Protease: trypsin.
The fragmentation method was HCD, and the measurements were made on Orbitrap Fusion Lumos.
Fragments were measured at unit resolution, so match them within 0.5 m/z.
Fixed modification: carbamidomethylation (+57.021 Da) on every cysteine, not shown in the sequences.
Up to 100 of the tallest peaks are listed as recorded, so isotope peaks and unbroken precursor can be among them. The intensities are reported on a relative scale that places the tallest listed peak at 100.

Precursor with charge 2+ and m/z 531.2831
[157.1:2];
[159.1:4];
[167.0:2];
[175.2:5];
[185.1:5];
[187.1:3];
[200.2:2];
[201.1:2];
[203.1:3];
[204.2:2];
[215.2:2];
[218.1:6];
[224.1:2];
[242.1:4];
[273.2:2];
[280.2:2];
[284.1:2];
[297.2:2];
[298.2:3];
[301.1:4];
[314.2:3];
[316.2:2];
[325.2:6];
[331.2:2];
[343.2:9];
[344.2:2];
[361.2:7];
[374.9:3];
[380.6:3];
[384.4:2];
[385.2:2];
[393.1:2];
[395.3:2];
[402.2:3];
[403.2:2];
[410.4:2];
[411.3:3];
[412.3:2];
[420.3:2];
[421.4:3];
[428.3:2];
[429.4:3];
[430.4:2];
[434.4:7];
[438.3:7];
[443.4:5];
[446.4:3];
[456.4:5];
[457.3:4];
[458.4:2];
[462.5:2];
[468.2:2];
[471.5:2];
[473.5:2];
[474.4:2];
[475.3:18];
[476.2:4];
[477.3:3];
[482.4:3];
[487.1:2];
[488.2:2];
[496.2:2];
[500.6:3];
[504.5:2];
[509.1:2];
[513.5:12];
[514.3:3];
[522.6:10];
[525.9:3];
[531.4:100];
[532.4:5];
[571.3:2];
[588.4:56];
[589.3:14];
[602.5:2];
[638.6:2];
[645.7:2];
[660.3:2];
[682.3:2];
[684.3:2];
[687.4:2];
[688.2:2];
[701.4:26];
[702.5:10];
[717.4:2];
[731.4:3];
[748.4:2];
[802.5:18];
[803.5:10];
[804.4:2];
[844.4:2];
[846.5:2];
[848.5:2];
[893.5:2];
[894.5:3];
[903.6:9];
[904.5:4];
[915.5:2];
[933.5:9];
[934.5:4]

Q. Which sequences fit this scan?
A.
1) GTTTIINGER (confident, 99%)

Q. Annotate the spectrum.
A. y1 at 175.2, y4 at 475.3, y5 at 588.4, y6 at 701.4, y7 at 802.5, y8 at 903.6, b2 at 159.1, b5 at 474.4, y5-NH3 at 571.3, y8-H2O++ at 443.4, b3-H2O at 242.1, b5-H2O at 456.4, b4-H2O or y3-H2O at 343.2, parent-H2O++ at 522.6, y4 iso1 at 476.2, y5 iso1 at 589.3, y6 iso1 at 702.5, y7 iso1 at 803.5, y8 iso1 at 904.5

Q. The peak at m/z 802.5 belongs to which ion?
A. The ion y7 gives the peak at m/z 802.5; it corresponds to the last 7 residues (TIINGER), charge 1+.